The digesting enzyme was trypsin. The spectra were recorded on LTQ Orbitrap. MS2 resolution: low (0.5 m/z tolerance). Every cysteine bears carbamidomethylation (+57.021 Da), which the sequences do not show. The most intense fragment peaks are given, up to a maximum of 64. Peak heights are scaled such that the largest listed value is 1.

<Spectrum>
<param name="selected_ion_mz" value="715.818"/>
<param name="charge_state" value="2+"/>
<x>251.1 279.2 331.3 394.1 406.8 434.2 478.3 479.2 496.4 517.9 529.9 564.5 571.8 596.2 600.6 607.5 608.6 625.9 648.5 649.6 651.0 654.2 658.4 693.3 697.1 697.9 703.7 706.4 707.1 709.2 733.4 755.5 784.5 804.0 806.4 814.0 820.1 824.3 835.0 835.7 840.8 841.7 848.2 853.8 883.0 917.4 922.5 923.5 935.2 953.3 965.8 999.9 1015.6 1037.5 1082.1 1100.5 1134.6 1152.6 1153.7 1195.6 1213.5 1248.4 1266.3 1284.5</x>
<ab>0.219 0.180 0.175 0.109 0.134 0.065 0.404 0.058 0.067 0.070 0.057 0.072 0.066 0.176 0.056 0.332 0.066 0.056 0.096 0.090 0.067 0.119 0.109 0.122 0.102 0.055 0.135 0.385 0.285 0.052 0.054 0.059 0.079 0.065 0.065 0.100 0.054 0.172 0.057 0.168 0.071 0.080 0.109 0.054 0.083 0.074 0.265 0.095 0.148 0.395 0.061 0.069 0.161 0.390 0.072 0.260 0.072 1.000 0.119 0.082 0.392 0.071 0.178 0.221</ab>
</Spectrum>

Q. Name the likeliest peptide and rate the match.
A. DYDDSDLEFLAK
Estimated probability: 99%

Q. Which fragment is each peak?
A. 251.1 [a2] | 279.2 [b2] | 331.3 [y3] | 394.1 [b3] | 478.3 [y4] | 479.2 [y4 isotope] | 596.2 [b5] | 607.5 [y5] | 608.6 [y5 isotope] | 658.4 [y11^2] | 706.4 [prec-H2O^2] | 806.4 [b7-H2O] | 824.3 [b7] | 835.7 [y7] | 922.5 [y8] | 923.5 [y8 isotope] | 935.2 [b8-H2O] | 953.3 [b8] | 1037.5 [y9] | 1100.5 [b9] | 1134.6 [y10-H2O] | 1152.6 [y10] | 1153.7 [y10 isotope] | 1195.6 [b10-H2O] | 1213.5 [b10] | 1284.5 [b11]